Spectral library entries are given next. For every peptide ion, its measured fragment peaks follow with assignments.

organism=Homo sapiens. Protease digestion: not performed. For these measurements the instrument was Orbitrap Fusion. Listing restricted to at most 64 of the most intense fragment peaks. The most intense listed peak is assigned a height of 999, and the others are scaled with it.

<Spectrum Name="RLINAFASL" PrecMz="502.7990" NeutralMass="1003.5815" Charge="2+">
<mz>84.08 86.10 120.08 129.10 131.08 132.10 133.09 159.08 167.06 173.13 173.48 183.11 187.11 201.12 219.13 225.17 228.13 229.12 253.17 270.19 272.16 290.17 299.06 299.17 355.28 366.25 383.28 400.30 414.74 415.04 444.27 469.32 470.79 479.20 480.29 497.32 523.34 540.36 551.33 568.36 592.28 612.41 670.40 687.43 698.40 714.44 715.43 741.44 758.47 786.46 817.39 828.47 845.50 855.48 873.49 887.53 968.57 986.58 1004.59</mz>
<y>13 180 297 17 14 201 15 38 13 60 39 14 64 41 363 39 14 12 17 17 35 52 72 11 13 12 33 10 26 11 11 19 15 14 38 123 51 202 21 403 17 34 54 231 23 10 520 16 317 999 32 11 71 205 588 20 70 350 220</y>
<assignment>"" "imm L/I" "imm F" "" "internal-AS-CO" "y(1)" "" "internal-AS" "" "" "" "" "" "y(2)-H2O" "y(2)" "" "internal-IN" "" "b(2)-NH3" "b(2)" "y(3)-H2O" "y(3)" "" "internal-INA" "a(3)" "b(3)-NH3" "b(3)" "" "" "" "" "a(4)" "" "" "b(4)-NH3" "b(4)" "" "a(5)" "b(5)-NH3" "b(5)" "" "" "" "a(6)" "b(6)-NH3" "" "b(6)" "" "a(7)" "b(7)" "" "" "a(8)" "b(8)-H2O" "b(8)" "" "" "" "prec"</assignment>
</Spectrum>
Chance of being right: 99%

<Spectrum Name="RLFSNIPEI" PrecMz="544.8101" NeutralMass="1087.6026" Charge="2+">
<mz>84.04 84.08 86.10 120.08 132.10 173.13 173.48 197.13 199.11 201.12 203.10 225.17 227.10 242.15 243.14 253.17 260.16 261.15 270.19 340.19 358.20 366.22 417.26 419.20 486.29 504.30 535.34 573.32 585.34 590.35 601.32 603.28 618.34 686.40 698.43 703.43 714.40 731.43 741.46 799.48 823.38 827.47 829.38 830.50 861.49 928.52 929.53 956.51 957.44 957.52 970.45 1070.60 1088.53 1088.62 1088.70</mz>
<y>23 10 199 54 90 18 22 27 91 15 24 33 151 12 77 16 11 20 11 30 475 13 12 15 11 20 27 22 58 82 44 10 314 36 32 448 13 999 14 17 35 69 13 20 12 10 48 35 22 294 22 25 30 121 209</y>
<assignment>"imm E-H2O" "" "imm L/I" "imm F" "y(1)" "" "" "" "internal-PE-CO" "" "" "" "internal-PE" "" "y(2)-H2O" "b(2)-NH3" "" "y(2)" "b(2)" "y(3)-H2O" "y(3)" "b(6)++" "b(3)" "" "b(4)-H2O" "b(4)" "" "" "" "a(5)" "b(5)-NH3" "" "b(5)" "" "" "a(6)" "b(6)-NH3" "b(6)" "" "" "" "" "" "" "" "" "a(8)" "" "" "b(8)" "" "" "" "prec" ""</assignment>
</Spectrum>
Chance of being right: 99%

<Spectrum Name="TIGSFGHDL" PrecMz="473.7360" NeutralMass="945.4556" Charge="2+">
<mz>84.04 84.08 86.10 101.07 110.07 120.08 126.08 129.10 132.10 142.12 167.09 169.13 171.11 173.13 173.48 187.14 195.09 201.12 215.14 233.15 253.09 254.11 272.16 285.23 310.11 384.19 388.22 406.17 441.21 443.86 444.20 444.53 449.21 457.18 458.22 458.54 459.20 459.54 460.25 465.29 486.21 501.30 532.31 588.28 600.31 601.24 602.35 618.35 632.40 645.35 646.35 661.84 675.31 714.32 715.43 732.33 733.44 743.40 745.42 814.45 928.45 946.46 1178.49 1222.52</mz>
<y>28 45 280 104 107 65 28 81 53 51 25 23 19 69 39 999 36 34 304 23 39 29 24 61 29 52 22 25 44 34 19 51 23 19 54 19 101 72 24 125 61 20 21 58 59 79 20 26 26 42 156 21 45 78 31 952 300 55 76 97 65 530 43 40</y>
<assignment>"" "" "imm L/I" "" "imm H" "imm F" "" "" "y(1)" "" "internal-GH-CO" "" "internal-IG" "" "" "a(2)" "internal-GH" "" "b(2)" "" "internal-HD" "" "b(3)" "" "internal-GHD" "y(3)" "" "" "y(4)" "" "" "" "" "internal-FGHD" "" "" "" "" "" "" "" "" "" "y(5)" "" "" "" "" "" "" "" "" "y(6)" "y(7)-H2O" "" "y(7)" "" "" "" "" "" "prec" "" ""</assignment>
</Spectrum>
Chance of being right: 99%

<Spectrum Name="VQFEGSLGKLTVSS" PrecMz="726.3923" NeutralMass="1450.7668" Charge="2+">
<mz>117.10 120.08 129.10 173.49 186.12 193.08 201.12 211.11 228.13 284.12 286.14 375.20 387.19 533.75 571.82 584.27 691.40 717.83 783.37 832.46 847.91 898.39 933.51 948.53 969.43 1014.56 1032.56 1059.58 1066.48 1077.58 1160.63 1167.53 1224.64 1241.69 1259.70 1328.72 1346.73 1451.77</mz>
<y>18 20 15 14 10 26 15 19 63 10 12 12 42 35 11 13 24 14 18 11 12 22 13 28 11 11 12 28 198 22 26 31 86 62 97 30 58 999</y>
<assignment>"" "imm F" "" "" "" "y(2)" "" "b(2)-NH3" "b(2)" "" "" "b(3)" "internal-EGSL" "" "b(11)-H2O++" "" "y(7)" "" "" "" "" "" "" "y(10)" "" "" "" "b(10)" "" "y(11)" "b(11)" "" "y(12)" "b(12)-H2O" "b(12)" "b(13)-H2O" "b(13)" "prec"</assignment>
</Spectrum>
Chance of being right: 99%